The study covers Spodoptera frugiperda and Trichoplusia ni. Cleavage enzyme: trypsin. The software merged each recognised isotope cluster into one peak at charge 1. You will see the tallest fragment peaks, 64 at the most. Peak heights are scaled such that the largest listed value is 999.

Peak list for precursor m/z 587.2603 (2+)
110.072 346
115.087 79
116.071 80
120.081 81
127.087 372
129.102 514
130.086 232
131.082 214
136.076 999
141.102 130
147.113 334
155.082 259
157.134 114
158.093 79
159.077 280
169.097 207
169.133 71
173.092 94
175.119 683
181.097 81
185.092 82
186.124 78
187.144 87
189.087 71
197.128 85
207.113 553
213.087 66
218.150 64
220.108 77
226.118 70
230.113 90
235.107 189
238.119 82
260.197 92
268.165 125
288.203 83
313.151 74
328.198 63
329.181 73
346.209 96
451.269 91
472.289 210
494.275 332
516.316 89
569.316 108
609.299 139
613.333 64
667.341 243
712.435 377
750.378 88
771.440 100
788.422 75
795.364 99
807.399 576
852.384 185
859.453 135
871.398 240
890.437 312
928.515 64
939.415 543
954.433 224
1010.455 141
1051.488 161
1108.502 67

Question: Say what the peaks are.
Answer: Y immonium 136.076, y1 175.119, a2 207.113, y9 939.415, y4 494.275, b2 235.107, y8 852.384, y10 1010.455, y5 609.299, y7 795.364, y1-NH3 158.093

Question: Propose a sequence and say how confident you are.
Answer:
* YASGGEDGYVR, very strong

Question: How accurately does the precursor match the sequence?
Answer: Computed m/z 587.2622, giving -3.2 ppm error.